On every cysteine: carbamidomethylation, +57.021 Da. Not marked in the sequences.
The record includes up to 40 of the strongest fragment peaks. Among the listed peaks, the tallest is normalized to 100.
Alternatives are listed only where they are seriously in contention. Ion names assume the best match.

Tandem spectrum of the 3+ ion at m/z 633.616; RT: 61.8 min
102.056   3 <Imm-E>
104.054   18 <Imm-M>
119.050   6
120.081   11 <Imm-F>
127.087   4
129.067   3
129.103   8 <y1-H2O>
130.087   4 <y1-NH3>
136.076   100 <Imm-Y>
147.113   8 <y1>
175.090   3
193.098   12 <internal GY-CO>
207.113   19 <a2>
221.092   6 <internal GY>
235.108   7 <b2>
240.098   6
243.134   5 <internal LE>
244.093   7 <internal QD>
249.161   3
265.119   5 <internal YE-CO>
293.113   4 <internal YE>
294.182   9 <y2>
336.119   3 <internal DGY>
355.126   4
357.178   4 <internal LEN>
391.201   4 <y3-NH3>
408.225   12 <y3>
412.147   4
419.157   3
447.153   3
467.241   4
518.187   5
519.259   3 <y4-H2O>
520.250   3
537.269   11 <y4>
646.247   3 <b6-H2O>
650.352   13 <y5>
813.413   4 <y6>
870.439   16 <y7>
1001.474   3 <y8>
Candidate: AYEQDGYAMGYLENFK [firm]
Modified residues: none; Molecular formula: C86H119N19O28S; Calculated monoisotopic mass: 1897.8193 Da; Source protein: Flagellar hook protein FlgE (HMPREF9195_01563, A0AA87NRA0); Location: 337-352; Order not fixed by the main ion series: A1-Y2, E3-A8

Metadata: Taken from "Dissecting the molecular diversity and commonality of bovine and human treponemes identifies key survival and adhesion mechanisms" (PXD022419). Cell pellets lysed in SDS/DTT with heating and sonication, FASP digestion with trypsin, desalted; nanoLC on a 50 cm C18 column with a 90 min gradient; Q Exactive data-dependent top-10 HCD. Protease: trypsin. Note that the instrument was Q Exactive.